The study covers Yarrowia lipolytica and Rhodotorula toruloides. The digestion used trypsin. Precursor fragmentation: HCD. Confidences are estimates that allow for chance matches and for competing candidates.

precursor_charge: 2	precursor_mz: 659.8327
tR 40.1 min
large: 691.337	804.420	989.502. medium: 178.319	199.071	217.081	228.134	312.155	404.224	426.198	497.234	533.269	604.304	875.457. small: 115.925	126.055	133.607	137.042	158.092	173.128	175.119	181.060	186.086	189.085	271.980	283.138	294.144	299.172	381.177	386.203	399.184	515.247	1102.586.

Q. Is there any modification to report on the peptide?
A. None to report.

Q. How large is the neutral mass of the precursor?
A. 1317.651 Da, where the mass equals 2 times (m/z − 1.00728).

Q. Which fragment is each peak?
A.
175.119	y1+
404.224	y4+
533.269	y5+
604.304	y6+
691.337	y7+
804.420	y8+
875.457	y9+
989.502	y10+
1102.586	y11+
217.081	b2+
515.247	b5+
158.092	y1-NH3+
294.144	y6-NH3++
199.071	b2-H2O+
312.155	b3-H2O+
426.198	b4-H2O+
497.234	b5-H2O+
189.085	a2+
186.086	int NA
228.134	int IN
299.172	int INA
386.203	int SINA

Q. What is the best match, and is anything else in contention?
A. ESINALSAESAAR
Certainty: 99%
Not ruled out: none close

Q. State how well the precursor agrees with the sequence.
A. Taking 659.8335 as the calculated m/z, the error equals -1.2 ppm.